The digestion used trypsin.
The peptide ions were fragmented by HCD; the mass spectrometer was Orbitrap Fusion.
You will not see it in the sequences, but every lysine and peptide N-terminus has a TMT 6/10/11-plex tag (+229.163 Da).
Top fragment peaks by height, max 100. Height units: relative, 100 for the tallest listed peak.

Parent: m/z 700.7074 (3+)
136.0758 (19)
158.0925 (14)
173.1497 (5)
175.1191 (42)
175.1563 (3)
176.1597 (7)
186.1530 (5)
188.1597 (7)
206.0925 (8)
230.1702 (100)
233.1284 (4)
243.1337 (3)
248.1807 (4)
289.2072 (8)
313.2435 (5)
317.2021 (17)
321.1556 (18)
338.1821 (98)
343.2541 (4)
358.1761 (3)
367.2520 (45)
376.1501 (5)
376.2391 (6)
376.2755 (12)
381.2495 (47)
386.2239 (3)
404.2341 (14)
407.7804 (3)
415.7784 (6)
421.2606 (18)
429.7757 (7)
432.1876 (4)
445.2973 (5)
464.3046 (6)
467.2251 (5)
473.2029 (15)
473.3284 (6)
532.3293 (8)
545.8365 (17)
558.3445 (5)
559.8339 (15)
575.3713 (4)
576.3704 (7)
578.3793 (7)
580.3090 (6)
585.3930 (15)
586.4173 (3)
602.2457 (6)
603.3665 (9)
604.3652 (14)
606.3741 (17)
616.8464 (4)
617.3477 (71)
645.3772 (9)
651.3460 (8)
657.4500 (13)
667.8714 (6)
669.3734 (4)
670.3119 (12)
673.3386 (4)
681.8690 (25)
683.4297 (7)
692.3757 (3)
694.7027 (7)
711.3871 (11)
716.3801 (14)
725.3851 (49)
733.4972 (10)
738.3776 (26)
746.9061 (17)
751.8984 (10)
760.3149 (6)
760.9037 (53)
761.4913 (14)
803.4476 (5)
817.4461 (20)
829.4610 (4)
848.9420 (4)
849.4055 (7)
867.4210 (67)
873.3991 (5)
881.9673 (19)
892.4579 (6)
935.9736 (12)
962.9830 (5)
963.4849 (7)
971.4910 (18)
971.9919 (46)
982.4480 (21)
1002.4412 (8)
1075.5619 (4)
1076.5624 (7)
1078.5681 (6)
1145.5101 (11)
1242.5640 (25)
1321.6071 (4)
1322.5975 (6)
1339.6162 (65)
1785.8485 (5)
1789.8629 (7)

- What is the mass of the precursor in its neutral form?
  It is 2099.100 Da, since (m/z − 1.00728) × 3 gives that value.

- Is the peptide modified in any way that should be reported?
  None to report.

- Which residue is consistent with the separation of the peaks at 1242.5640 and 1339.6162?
  The interval measures 97.0522 and matches proline (P), residue mass 97.0528.

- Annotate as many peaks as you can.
  y(1) +R 175.1191, y(2) +Y 338.1821, y(3) +E 467.2251, y(4) +L 580.3090, y(5) +A 651.3460, y(6) +S 738.3776, y(7) +E 867.4210, y(8) +D 982.4480, y(9) +Y 1145.5101, y(10) +P 1242.5640, y(11) +P 1339.6162, y(11) 2+ 670.3119, y(12) 2+ +K 848.9420, y(13) 2+ +S 892.4579, b(1) +S 317.2021, b(2) +S 404.2341, b(3) +K 761.4913, b(3) 2+ 381.2495, b(4) 2+ +P 429.7757, b(6) 2+ +PY 559.8339, b(7) 2+ +D 617.3477, b(8) 2+ +E 681.8690, b(9) 2+ +S 725.3851, b(10) 2+ +A 760.9037, b(11) 2+ +L 817.4461, b(12) 2+ +E 881.9673, y(1)-NH3 158.0925, y(2)-NH3 321.1556, y(7)-H2O 849.4055, y(11)-H2O 1321.6071, y(11)-NH3 1322.5975, b(2)-H2O 386.2239, b(4)-NH3 2+ 421.2606, b(9)-H2O 2+ 716.3801, b(10)-H2O 2+ 751.8984, a(1) 289.2072, a(2) 376.2391, a(3) 733.4972, precursor-H2O 3+ 694.7027, internal LE 243.1337, internal PPY 358.1761, internal PYD 376.1501, internal SK 445.2973, internal PPYD 473.2029, internal PPYDE 602.2457, Imm-Y 136.0758, tag ion 230.1702

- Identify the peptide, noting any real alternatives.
    SSKPPYDESALEYR - 0.99